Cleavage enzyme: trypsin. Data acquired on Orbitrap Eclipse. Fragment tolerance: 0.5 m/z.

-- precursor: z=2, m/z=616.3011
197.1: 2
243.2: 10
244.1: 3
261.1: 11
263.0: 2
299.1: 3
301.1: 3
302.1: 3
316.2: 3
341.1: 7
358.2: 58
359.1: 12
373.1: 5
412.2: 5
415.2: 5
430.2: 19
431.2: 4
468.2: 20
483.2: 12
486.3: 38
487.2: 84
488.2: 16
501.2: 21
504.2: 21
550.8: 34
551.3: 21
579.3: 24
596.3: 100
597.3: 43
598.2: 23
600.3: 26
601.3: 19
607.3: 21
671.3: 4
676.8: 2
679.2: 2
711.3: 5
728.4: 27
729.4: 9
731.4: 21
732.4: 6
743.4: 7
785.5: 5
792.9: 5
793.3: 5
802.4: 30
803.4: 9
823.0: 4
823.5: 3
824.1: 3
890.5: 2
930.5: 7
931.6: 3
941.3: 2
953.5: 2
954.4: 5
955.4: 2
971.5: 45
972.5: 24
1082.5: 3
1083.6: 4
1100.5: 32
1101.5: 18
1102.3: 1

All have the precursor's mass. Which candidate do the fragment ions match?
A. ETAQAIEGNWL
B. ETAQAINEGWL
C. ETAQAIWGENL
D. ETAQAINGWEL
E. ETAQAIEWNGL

ETAQAINGWEL, option D. Matched b and y ions stand at 9 for A, 10 for B, 8 for C, 13 for D and 9 for E.

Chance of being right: 99%
Explained peaks: 243.2 y2-H2O, 261.1 y2, 302.1 b3, 412.2 b4-H2O, 430.2 b4, 431.2 b4 isotope, 483.2 b5-H2O, 486.3 y4-H2O, 487.2 y4-NH3, 488.2 y4-NH3 isotope, 501.2 b5, 504.2 y4, 596.3 b6-H2O, 597.3 b6-H2O isotope, 600.3 y5-H2O, 607.3 precursor-H2O++, 711.3 b7-NH3, 728.4 b7, 729.4 b7 isotope, 731.4 y6, 732.4 y6 isotope, 802.4 y7, 803.4 y7 isotope, 930.5 y8, 931.6 y8 isotope, 953.5 b9-H2O, 954.4 b9-NH3, 955.4 b9-NH3 isotope, 971.5 b9, 972.5 b9 isotope, 1082.5 b10-H2O, 1083.6 b10-NH3, 1100.5 b10, 1101.5 b10 isotope